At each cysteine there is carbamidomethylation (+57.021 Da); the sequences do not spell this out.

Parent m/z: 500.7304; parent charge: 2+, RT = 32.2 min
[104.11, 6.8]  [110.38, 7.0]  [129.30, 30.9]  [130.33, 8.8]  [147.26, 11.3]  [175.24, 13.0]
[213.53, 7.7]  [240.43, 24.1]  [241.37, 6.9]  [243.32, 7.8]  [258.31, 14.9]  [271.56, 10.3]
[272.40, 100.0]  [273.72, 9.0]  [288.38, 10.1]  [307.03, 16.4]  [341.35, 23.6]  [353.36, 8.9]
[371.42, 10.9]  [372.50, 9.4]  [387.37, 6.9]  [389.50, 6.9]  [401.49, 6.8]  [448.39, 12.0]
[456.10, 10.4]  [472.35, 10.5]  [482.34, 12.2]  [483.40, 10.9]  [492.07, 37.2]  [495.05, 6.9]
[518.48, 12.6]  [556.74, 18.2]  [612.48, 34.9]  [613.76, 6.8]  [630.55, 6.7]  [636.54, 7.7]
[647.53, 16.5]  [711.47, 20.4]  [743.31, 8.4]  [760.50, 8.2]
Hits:
- QEMPQDPR | 0.98
Precursor mass error: +1.9 ppm; Explained intensity: 50%; Bond coverage: 5 of 7; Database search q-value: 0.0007; From protein: Small glutamine-rich tetratricopeptide repeat-containing protein alpha (Sgta, Q8BJU0); Position in protein: 70-77; Species: Mus musculus; Precursor neutral mass: 999.446 Da; Order taken from the database: Q1-E2, P4-Q5
Identified fragments: 175.24 (y1), 272.40 (y2), 387.37 (y3), 612.48 (y5), 307.03 (y5++), 743.31 (y6), 258.31 (b2), 389.50 (b3), 240.43 (b2-H2O), 371.42 (b3-H2O), 711.47 (b6-H2O), 492.07 (parent-H2O++), 104.11 (immonium M)

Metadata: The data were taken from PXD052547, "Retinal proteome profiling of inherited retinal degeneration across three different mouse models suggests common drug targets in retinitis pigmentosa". Species: Mus musculus. Protease for the digest: trypsin. Spectra were recorded on Orbitrap Fusion Lumos using HCD fragmentation. MS2 resolution: low (0.5 m/z tolerance).